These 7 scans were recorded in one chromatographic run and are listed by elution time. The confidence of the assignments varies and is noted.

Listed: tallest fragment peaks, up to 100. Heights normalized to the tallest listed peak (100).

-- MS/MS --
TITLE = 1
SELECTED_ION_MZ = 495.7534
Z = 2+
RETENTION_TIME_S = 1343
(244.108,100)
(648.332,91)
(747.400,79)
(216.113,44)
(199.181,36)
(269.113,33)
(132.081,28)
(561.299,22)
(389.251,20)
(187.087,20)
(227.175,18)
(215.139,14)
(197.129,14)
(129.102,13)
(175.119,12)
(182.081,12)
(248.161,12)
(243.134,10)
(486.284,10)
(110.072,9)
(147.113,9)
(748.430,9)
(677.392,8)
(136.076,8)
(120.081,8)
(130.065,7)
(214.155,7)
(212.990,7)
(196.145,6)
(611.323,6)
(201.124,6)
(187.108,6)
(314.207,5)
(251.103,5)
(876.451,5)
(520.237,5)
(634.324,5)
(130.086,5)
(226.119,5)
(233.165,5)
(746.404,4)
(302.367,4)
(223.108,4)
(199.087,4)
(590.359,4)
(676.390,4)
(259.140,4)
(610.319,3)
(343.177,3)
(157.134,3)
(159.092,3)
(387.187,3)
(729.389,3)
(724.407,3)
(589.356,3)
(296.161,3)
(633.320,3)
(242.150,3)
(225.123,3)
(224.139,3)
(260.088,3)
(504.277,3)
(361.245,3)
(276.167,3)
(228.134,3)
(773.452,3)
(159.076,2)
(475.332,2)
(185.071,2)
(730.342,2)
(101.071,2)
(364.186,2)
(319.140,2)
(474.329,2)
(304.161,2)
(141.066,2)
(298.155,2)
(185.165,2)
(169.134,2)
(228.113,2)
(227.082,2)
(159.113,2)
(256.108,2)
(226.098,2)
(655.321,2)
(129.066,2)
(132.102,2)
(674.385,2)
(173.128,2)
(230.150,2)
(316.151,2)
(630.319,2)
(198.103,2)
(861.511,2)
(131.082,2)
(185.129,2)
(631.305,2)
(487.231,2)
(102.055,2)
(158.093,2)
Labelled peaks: 244.108 is b2; 648.332 is y6; 747.400 is y7; 216.113 is a2; 561.299 is y5; 389.251 is y3; 215.139 is int IT; 197.129 is int IT-H2O; 175.119 is y1; 187.108 is int VS; 259.140 is y2-NH3; 343.177 is b3; 159.092 is Imm-W; 387.187 is int GDIT; 729.389 is y7-H2O; 260.088 is int SGD; 504.277 is y4; 276.167 is y2; 159.113 is int VS-CO; 226.098 is b2-H2O; 630.319 is y6-H2O; 631.305 is y6-NH3; 487.231 is b5; 158.093 is y1-NH3
Candidate: GWVSGDITR (99%)
Elemental formula: C43H67N13O14 | Calculated monoisotopic mass: 989.4930 Da | Bond coverage: 7 of 8

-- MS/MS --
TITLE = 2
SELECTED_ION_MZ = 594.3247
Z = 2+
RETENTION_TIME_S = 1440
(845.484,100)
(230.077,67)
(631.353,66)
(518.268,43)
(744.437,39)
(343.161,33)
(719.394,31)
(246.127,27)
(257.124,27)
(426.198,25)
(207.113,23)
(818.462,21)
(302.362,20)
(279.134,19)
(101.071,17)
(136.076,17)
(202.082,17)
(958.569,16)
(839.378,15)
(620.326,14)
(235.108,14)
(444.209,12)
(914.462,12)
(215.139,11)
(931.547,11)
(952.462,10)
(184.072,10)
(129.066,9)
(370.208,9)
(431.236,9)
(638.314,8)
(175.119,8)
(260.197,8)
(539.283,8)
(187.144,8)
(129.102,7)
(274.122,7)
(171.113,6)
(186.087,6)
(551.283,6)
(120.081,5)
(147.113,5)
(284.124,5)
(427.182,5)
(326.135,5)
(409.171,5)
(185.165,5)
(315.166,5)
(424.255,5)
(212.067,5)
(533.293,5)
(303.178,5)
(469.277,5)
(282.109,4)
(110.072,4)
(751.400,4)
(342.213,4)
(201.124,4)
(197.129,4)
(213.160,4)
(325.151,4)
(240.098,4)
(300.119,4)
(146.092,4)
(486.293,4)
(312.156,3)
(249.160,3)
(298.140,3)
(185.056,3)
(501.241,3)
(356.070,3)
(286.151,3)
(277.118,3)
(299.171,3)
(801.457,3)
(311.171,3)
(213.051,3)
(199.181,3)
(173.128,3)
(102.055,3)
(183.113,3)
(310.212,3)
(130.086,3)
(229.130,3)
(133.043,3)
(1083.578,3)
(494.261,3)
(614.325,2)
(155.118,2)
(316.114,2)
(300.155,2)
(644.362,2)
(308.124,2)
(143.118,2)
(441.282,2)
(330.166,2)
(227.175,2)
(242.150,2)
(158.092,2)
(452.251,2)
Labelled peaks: 845.484 is y7; 230.077 is b2; 631.353 is y5; 518.268 is y4; 744.437 is y6; 343.161 is b3; 426.198 is b4-H2O; 101.071 is Imm-Q; 202.082 is a2; 958.569 is y8; 444.209 is b4; 215.139 is int IT; 431.236 is y3; 175.119 is y1; 539.283 is b5-H2O; 187.144 is int IT-CO; 427.182 is b4-NH3; 326.135 is b3-NH3; 315.166 is a3; 212.067 is b2-H2O; 303.178 is y2; 201.124 is int LS; 197.129 is int IT-H2O; 325.151 is b3-H2O; 312.156 is int DIT-H2O; 501.241 is y4-NH3; 286.151 is y2-NH3; 213.051 is b2-NH3; 199.181 is int IL-CO; 173.128 is int LS-CO; 183.113 is int LS-H2O; 614.325 is y5-NH3; 330.166 is int DIT; 227.175 is int IL; 158.092 is y1-NH3
Candidate: NDITILSQQR (99%)
Elemental formula: C49H86N16O18 | Calculated monoisotopic mass: 1186.6306 Da | Bond coverage: 8 of 9
Probably co-isolated: AGQLVVSTGDLK, 2+, precursor 594.34. Ions: 129.066 is b2; 147.113 is y1; 257.124 is b3; 260.197 is y2; 370.208 is b4; 469.277 is b5; 533.293 is y5; 620.326 is y6; 719.394 is y7; 818.462 is y8; 931.547 is y9

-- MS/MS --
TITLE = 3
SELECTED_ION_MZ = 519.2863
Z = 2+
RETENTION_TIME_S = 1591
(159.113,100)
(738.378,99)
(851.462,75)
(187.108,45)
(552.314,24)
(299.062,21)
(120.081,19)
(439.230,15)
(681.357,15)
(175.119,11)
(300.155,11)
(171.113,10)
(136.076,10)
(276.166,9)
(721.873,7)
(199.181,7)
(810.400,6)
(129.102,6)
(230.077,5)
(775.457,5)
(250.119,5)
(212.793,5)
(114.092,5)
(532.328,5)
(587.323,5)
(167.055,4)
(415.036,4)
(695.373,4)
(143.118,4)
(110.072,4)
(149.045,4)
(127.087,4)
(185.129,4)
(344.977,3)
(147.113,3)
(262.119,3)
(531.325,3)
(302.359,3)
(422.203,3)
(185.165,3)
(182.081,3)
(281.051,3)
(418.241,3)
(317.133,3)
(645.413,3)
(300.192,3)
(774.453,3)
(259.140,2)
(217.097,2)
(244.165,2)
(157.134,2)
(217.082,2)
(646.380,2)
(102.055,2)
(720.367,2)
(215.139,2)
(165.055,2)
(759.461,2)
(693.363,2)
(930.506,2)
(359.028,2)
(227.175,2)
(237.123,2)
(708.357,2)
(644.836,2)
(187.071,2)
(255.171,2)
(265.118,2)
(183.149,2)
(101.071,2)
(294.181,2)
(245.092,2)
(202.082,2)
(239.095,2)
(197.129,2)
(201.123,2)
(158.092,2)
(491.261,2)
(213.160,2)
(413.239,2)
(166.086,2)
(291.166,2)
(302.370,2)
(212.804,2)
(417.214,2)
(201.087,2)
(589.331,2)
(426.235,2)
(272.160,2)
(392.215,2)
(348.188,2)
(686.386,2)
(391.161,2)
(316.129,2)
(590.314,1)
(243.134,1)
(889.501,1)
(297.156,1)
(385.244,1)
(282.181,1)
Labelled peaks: 159.113 is a2; 738.378 is y6; 851.462 is y7; 187.108 is b2; 552.314 is y4; 439.230 is y3; 681.357 is y5; 175.119 is y1; 300.155 is int IGE; 171.113 is int IG; 136.076 is Imm-Y; 276.166 is y2; 143.118 is int IG-CO; 422.203 is y3-NH3; 185.165 is int VI-CO; 300.192 is b3; 259.140 is y2-NH3; 102.055 is Imm-E; 720.367 is y6-H2O; 215.139 is int EI-CO; 237.123 is int YT-CO; 187.071 is int GE; 265.118 is int YT; 158.092 is y1-NH3; 213.160 is int VI; 413.239 is int IGEI; 426.235 is y7 2+; 243.134 is int EI; 282.181 is b3-H2O
Candidate: SVIGEIYTR (99%)
Elemental formula: C46H76N12O15 | Calculated monoisotopic mass: 1036.5553 Da | Bond coverage: 7 of 8

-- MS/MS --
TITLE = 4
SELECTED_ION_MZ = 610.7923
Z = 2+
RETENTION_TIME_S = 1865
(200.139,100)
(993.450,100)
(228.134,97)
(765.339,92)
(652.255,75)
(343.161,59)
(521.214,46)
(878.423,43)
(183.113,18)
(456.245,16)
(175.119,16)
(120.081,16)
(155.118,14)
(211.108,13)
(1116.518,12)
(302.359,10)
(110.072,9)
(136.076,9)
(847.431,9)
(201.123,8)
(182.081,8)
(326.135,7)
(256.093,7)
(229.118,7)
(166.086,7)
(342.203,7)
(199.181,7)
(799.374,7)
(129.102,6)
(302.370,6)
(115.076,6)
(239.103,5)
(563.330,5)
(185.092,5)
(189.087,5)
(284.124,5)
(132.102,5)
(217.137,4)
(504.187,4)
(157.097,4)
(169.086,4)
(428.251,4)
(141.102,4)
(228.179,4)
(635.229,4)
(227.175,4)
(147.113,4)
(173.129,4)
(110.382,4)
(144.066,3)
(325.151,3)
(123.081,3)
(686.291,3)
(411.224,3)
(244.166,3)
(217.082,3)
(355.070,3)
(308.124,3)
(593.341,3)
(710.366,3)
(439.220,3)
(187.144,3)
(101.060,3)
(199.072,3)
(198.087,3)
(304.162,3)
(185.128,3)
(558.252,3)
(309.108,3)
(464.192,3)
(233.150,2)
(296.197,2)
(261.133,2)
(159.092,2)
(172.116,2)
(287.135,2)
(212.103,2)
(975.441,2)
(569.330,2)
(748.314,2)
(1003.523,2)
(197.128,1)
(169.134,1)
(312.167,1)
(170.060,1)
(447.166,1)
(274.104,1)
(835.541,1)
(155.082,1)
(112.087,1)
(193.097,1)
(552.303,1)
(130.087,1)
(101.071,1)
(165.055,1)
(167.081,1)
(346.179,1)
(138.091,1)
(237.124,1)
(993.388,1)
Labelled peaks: 200.139 is a2; 993.450 is y8; 228.134 is b2; 765.339 is y6; 652.255 is y5; 343.161 is b3; 521.214 is y4; 878.423 is y7; 456.245 is b4; 175.119 is y1; 211.108 is b2-NH3; 201.123 is int LD-CO; 326.135 is b3-NH3; 229.118 is int LD; 342.203 is int LDI; 199.181 is int II-CO; 504.187 is y4-NH3; 428.251 is a4; 635.229 is y5-NH3; 227.175 is int II; 325.151 is b3-H2O; 439.220 is b4-NH3; 304.162 is y2; 464.192 is y3; 287.135 is y2-NH3; 975.441 is y8-H2O; 569.330 is b5; 748.314 is y6-NH3; 447.166 is y3-NH3; 112.087 is Imm-R-NH3; 552.303 is b5-NH3
Candidate: NLDIIMGC[+57.0215]ER (99%)
Elemental formula: C49H85N15O17S2 | Calculated monoisotopic mass: 1219.5689 Da | Bond coverage: 8 of 9

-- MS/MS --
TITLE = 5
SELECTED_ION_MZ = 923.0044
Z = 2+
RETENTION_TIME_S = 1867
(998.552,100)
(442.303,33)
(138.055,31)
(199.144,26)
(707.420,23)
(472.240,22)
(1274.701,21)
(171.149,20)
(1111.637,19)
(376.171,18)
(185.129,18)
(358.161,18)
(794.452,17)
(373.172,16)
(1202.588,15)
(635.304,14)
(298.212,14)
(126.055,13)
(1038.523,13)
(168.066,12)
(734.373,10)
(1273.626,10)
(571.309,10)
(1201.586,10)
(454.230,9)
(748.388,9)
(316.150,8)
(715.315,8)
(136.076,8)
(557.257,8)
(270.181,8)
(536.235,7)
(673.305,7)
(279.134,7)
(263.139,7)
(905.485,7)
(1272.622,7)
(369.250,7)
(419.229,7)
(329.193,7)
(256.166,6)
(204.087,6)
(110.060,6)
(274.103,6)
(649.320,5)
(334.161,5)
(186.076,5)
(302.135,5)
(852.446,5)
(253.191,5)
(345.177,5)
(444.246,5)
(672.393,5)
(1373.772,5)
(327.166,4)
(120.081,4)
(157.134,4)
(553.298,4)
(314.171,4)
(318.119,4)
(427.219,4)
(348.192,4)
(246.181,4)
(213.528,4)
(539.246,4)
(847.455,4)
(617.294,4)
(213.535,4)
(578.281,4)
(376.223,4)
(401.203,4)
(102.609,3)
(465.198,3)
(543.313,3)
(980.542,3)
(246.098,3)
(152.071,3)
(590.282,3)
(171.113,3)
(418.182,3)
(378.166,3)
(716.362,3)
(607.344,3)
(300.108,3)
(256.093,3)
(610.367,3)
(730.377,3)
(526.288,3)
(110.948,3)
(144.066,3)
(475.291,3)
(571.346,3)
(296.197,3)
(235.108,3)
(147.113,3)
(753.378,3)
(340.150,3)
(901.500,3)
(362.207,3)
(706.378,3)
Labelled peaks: 998.552 is y9; 442.303 is y4; 199.144 is b2; 472.240 is b5; 1274.701 is y11; 171.149 is a2; 1111.637 is y10; 373.172 is int VASD; 734.373 is b7; 571.309 is b6; 454.230 is b5-H2O; 136.076 is Imm-Y; 557.257 is int PTQTE; 270.181 is b3; 274.103 is int ASD; 302.135 is int SDV; 444.246 is a5; 672.393 is y6; 1373.772 is y12; 327.166 is int PTQ; 553.298 is b6-H2O; 427.219 is int TEPV; 246.181 is y2; 847.455 is b8; 376.223 is int VYI; 465.198 is int SDVY; 543.313 is a6; 980.542 is y9-H2O; 378.166 is int DVY; 716.362 is b7-H2O; 256.093 is int ASD-H2O; 571.346 is y5; 296.197 is int PVV; 147.113 is y1; 901.500 is y8; 706.378 is a7
Candidate: VVASDVYIPTQTEPVVK (99%)
Elemental formula: C84H137N19O27 | Calculated monoisotopic mass: 1843.9931 Da | Bond coverage: 12 of 16

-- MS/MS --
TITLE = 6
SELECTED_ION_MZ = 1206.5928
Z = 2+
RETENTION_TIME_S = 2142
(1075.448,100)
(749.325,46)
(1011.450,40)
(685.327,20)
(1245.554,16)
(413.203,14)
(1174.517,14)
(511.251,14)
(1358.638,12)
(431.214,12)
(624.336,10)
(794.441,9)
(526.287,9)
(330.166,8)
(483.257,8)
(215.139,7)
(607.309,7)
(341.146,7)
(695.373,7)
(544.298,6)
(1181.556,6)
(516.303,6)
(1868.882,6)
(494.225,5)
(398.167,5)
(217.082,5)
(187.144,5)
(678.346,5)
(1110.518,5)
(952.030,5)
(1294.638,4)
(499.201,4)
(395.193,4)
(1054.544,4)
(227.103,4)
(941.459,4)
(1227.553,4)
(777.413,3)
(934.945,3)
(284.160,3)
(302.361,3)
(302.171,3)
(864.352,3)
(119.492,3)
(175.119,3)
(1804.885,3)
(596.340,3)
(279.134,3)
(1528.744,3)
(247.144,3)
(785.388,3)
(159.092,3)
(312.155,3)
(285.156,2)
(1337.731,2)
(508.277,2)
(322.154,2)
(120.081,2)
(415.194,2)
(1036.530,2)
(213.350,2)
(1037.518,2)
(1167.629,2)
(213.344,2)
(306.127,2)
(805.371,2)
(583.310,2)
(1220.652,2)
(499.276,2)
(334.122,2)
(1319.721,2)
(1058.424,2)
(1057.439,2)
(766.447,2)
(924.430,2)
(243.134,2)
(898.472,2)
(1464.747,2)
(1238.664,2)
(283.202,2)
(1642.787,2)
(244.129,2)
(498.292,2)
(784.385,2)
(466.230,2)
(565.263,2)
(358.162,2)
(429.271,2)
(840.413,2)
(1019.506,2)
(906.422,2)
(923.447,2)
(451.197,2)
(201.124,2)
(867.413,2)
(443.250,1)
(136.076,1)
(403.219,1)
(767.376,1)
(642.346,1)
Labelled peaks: 1075.448 is y9; 749.325 is y6; 1011.450 is y9-CH4SO; 685.327 is y6-CH4SO; 1245.554 is y11; 413.203 is b4-H2O; 1174.517 is y10; 511.251 is int PENGI; 1358.638 is y12; 431.214 is b4; 624.336 is int PENGII; 526.287 is b5-H2O; 330.166 is int LSE; 215.139 is b2; 341.146 is int PEN; 544.298 is b5; 1181.556 is y11-CH4SO; 516.303 is a5; 1868.882 is y17; 398.167 is int PENG; 217.082 is int SE; 187.144 is a2; 1110.518 is y10-CH4SO; 1294.638 is y12-CH4SO; 1054.544 is b10; 227.103 is int PE; 941.459 is b9; 1227.553 is y11-H2O; 934.945 is y17 2+; 284.160 is b3-H2O; 302.171 is b3; 864.352 is y7; 175.119 is y1; 1804.885 is y17-CH4SO; 1528.744 is y14; 312.155 is int LSE-H2O; 285.156 is int NGI; 1337.731 is b13; 322.154 is y2; 1036.530 is b10-H2O; 1037.518 is b10-NH3; 1167.629 is b11; 1220.652 is b12-H2O; 1319.721 is b13-H2O; 1058.424 is y9-NH3; 1057.439 is y9-H2O; 924.430 is b9-NH3; 243.134 is int EL; 1464.747 is y14-CH4SO; 1238.664 is b12; 1642.787 is y15; 923.447 is b9-H2O; 451.197 is y3; 201.124 is int LS; 867.413 is b8-NH3; 443.250 is int LSEL; 403.219 is a4
Candidate: TLSELPENGIIAVPNDPSNEM[+15.9949]R (50%) or TLSELPENGLIAVPNDPSNEM[+15.9949]R (50%)

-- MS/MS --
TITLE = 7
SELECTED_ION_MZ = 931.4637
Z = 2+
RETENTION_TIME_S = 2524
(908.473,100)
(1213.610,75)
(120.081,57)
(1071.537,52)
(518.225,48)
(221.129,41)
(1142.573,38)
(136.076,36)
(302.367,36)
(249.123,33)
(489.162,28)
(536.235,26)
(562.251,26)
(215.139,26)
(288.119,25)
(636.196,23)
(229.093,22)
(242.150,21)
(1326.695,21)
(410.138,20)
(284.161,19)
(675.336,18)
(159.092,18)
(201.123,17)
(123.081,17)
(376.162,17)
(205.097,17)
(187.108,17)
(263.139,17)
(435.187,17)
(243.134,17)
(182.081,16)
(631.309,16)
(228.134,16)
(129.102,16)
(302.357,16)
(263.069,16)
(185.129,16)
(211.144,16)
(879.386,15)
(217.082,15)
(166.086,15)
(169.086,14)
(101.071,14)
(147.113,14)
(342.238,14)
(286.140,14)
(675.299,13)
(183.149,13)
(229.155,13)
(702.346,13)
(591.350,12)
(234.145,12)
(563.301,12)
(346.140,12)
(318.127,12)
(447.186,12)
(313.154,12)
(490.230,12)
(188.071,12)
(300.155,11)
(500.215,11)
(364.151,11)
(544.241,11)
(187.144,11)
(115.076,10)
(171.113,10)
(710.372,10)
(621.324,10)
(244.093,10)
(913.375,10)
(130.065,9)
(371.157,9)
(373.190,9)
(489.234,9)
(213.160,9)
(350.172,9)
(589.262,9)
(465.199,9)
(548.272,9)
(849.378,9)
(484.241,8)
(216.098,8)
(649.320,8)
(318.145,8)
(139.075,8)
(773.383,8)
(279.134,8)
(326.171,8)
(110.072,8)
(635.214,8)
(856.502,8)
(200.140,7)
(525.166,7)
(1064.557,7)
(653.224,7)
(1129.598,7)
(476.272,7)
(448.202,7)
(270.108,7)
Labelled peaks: 908.473 is y8; 1213.610 is y11; 120.081 is Imm-F; 1071.537 is y9; 518.225 is b5-H2O; 221.129 is a2; 1142.573 is y10; 136.076 is Imm-Y; 249.123 is b2; 536.235 is b5; 562.251 is int PTFSE; 288.119 is int TDA; 1326.695 is y12; 675.336 is int PTFSEI; 435.187 is int FTDA; 631.309 is b6-H2O; 129.102 is y1-H2O; 147.113 is y1; 702.346 is b7-H2O; 234.145 is y2; 563.301 is y5; 346.140 is int FTD-H2O; 447.186 is b4-H2O; 300.155 is int DAI; 364.151 is int FTD; 710.372 is y6; 621.324 is a6; 350.172 is b3; 465.199 is b4; 649.320 is b6; 773.383 is b8-H2O; 476.272 is y4; 270.108 is int TDA-H2O
Candidate: TFTDAIAAYPTFSEISK (99%)
Elemental formula: C86H128N18O28 | Calculated monoisotopic mass: 1860.9145 Da | Bond coverage: 13 of 16

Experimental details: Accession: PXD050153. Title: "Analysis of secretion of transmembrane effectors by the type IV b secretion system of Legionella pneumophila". Source species: Legionella pneumophila. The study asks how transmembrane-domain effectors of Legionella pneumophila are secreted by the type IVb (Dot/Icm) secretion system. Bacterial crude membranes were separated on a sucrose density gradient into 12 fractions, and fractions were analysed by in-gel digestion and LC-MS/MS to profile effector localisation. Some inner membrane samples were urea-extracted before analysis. Proteins were subjected to digestion with trypsin. Setup: Q Exactive, HCD.